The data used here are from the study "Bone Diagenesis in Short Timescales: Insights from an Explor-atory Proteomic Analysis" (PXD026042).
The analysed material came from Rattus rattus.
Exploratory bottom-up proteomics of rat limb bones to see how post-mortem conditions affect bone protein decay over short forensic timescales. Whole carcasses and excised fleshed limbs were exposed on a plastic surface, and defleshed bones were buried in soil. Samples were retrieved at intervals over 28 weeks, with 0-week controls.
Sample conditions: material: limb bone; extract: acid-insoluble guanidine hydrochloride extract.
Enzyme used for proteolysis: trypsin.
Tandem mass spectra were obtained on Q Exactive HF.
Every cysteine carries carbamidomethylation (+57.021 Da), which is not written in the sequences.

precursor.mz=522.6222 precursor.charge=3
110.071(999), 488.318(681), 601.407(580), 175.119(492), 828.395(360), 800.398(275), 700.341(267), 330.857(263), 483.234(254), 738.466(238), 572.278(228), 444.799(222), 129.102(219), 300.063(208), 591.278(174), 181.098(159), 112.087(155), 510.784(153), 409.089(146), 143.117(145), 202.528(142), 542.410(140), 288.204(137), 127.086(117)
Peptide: RQEGTQQHITVLR, probability 0.99
Modifications: none | Monoisotopic mass: 1564.8434 Da | Precursor error: +0.9 ppm | Matched intensity: 69% | Bonds covered: 7 of 12 | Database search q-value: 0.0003
Assigned peaks:
ion	m/z
imm. H	110.071
imm. R-17	112.087
y1	175.119
y2	288.204
b8^2	483.234
y4	488.318
b5	572.278
y5	601.407
b6	700.341
y6	738.466
a7	800.398
b7	828.395